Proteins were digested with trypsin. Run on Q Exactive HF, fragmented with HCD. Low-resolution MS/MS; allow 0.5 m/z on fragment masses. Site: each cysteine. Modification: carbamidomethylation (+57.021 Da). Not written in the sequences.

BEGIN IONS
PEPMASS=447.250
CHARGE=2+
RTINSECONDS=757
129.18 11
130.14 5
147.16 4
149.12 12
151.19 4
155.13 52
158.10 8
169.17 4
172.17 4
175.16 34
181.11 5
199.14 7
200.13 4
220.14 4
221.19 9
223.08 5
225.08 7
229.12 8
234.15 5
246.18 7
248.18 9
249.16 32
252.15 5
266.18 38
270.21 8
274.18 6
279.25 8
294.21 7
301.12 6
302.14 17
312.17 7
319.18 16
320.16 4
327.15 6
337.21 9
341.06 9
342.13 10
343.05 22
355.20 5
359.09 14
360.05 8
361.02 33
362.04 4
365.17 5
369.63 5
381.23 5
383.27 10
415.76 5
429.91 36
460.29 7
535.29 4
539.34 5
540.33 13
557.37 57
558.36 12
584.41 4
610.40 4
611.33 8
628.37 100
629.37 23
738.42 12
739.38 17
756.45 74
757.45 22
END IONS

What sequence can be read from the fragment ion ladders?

Precursor: m/z 447.250; charge: 2+; neutral mass: 892.485 Da.

The y ladder begins at 19.018 (water plus a proton) and is read from the C-terminus:
y1 175.16: +156.14 = R
y2 246.18: +71.02 = A
y4 460.29: +214.11 = a gap, perhaps D + V, or L/I + T
y5 557.37: +97.08 = P
y6 628.37: +71.00 = A
y7 756.45: +128.08 = K/Q
Spacing between the final y ion and MH+: 137.04 = H

b series, read from the N-terminus, starting from a proton (1.007):
b2 266.18: +265.17 = a gap, perhaps H + K/Q
b3 337.21: +71.03 = A
b5 535.29: +198.08 = a gap, perhaps P + T, or V + V
What is left from the last b ion to MH+ less water: 340.19 = a gap (residues unknown)

Given the precursor mass, the b ion at 535.29 and the y ion at 460.29 break bonds that are 101.08 apart: T
Given the precursor mass, the b ion at 535.29 and the y ion at 246.18 break bonds that are 113.03 apart: L/I

The sequence assigned to this spectrum is HQAPTIAR, and its computed mass is 892.488 Da. These steps cannot tell L from I or K from Q.

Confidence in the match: 99%
Peak labels: 158.10 [y1-NH3], 175.16 [y1], 229.12 [y2-NH3], 246.18 [y2], 248.18 [b2-H2O], 249.16 [b2-NH3], 266.18 [b2], 270.21 [y5-H2O(2+)], 279.25 [y5(2+)], 319.18 [b3-H2O], 337.21 [b3], 460.29 [y4], 535.29 [b5], 539.34 [y5-H2O], 540.33 [y5-NH3], 557.37 [y5], 558.36 [y5 13C], 610.40 [y6-H2O], 611.33 [y6-NH3], 628.37 [y6], 629.37 [y6 13C], 738.42 [y7-H2O], 756.45 [y7], 757.45 [y7 13C]